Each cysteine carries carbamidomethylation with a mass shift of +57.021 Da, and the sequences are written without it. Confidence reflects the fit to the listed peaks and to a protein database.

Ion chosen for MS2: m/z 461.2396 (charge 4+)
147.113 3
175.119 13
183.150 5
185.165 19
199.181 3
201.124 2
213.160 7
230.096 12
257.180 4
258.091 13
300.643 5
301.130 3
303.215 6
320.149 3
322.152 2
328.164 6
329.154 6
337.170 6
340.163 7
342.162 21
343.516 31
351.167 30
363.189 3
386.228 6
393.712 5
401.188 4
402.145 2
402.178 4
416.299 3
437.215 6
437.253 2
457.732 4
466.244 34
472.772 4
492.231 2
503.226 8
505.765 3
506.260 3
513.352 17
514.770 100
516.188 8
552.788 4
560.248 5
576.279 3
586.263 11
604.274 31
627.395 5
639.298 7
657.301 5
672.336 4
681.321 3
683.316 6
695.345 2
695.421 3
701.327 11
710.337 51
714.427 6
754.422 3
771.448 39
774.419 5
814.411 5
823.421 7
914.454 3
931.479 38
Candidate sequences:
* TTHYTPIPCGSNPLKR [0.99]
Formula: C80H128N24O24S
Mass error: +2.1 ppm
Explained intensity: 73%
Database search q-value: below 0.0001
Neutral mass: 1840.929 Da
Annotation:
175.119	y1
303.215	y2
416.299	y3
513.352	y4
257.180	y4++
627.395	y5
714.427	y6
771.448	y7
386.228	y7++
931.479	y8
466.244	y8++
514.770	y9++
343.516	y9+++
340.163	b3
503.226	b4
604.274	b5
701.327	b6
351.167	b6++
814.411	b7
754.422	y7-NH3
914.454	y8-NH3
457.732	y8-NH3++
505.765	y9-H2O++
506.260	y9-NH3++
322.152	b3-H2O
586.263	b5-H2O
683.316	b6-H2O
342.162	b6-H2O++
576.279	a5
230.096	int(PC-CO)
258.091	int(PC)
301.130	int(HY)
402.145	int(PCGS)
402.178	int(THY)
516.188	int(PCGSN)

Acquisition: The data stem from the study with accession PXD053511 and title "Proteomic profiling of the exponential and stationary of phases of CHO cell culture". Taxon: Cricetulus griseus. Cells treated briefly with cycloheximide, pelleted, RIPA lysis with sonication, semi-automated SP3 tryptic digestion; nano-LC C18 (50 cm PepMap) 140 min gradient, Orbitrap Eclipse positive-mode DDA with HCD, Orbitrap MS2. Conditions of this sample: strain: CHO-K1GS (non-antibody producing); material: cell pellet; medium: CD FortiCHO with 4 mM L-glutamine; treatment: cycloheximide before harvest; dose: 100 µg/ml for 5 min; time: 96 h (exponential phase). Proteolysis: trypsin. The measurements used Orbitrap Eclipse as the mass spectrometer and HCD for fragmentation.